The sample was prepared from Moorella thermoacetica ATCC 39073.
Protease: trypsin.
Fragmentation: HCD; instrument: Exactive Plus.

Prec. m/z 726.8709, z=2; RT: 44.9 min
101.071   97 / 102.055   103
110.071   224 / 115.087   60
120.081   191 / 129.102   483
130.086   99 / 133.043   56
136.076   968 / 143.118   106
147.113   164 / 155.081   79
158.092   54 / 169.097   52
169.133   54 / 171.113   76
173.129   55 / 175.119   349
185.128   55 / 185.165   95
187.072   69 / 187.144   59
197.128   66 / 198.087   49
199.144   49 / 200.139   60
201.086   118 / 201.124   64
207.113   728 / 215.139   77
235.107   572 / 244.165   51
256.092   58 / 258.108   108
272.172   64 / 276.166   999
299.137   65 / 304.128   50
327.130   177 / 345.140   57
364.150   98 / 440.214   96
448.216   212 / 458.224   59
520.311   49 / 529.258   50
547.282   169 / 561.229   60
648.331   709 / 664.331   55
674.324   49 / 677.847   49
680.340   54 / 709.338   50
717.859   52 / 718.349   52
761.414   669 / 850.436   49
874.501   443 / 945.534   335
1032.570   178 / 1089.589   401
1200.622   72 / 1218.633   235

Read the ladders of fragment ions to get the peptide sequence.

The neutral mass is 1451.727 Da for the 2+ precursor at m/z 726.8709.

y series, reading in from the C-terminus, initial value water plus a proton (19.018):
y1 175.119: +156.101 = R
y2 276.166: +101.047 = T
y4 448.216: +172.050 = maybe D + G; order not shown
y5 547.282: +99.066 = V
y6 648.331: +101.049 = T
y7 761.414: +113.083 = L/I
y8 874.501: +113.087 = L/I
y9 945.534: +71.033 = A
y10 1032.570: +87.036 = S
y11 1089.589: +57.019 = G
y12 1218.633: +129.044 = E
Last y ion to whole peptide (MH+): 234.10 = maybe A + Y, or F + S, or H + P; order not shown

We read the b series from the N-terminus, starting from a proton (1.007):
b2 235.107: +234.100 = maybe A + Y, or F + S, or H + P; order not shown
b3 364.150: +129.043 = E

These steps get as far as {234.100}EGSALLTV{172.050}TR, leaving the gaps open. L = Leu or Ile.

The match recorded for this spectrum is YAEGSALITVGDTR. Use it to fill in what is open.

Gap 234.100 -> YA (234.100)
Gap 172.050 -> GD (172.048)
The whole peptide comes to 1451.726 Da, against 1451.727 measured.

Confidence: 0.99
Fragment annotation: 175.119 y1, 276.166 y2, 448.216 y4, 547.282 y5, 648.331 y6, 761.414 y7, 874.501 y8, 945.534 y9, 1032.570 y10, 1089.589 y11, 1218.633 y12, 235.107 b2, 364.150 b3, 158.092 y1-17, 1200.622 y12-18, 561.229 b6-18, 207.113 a2, 717.859 parent-18^2, 173.129 int(TV-28), 185.128 int(AL), 187.072 int(EG), 187.144 int(IT-28), 197.128 int(IT-18), 201.086 int(AE), 201.124 int(TV), 215.139 int(IT), 258.108 int(AEG), 345.140 int(AEGS), 102.055 imm(E), 136.076 imm(Y)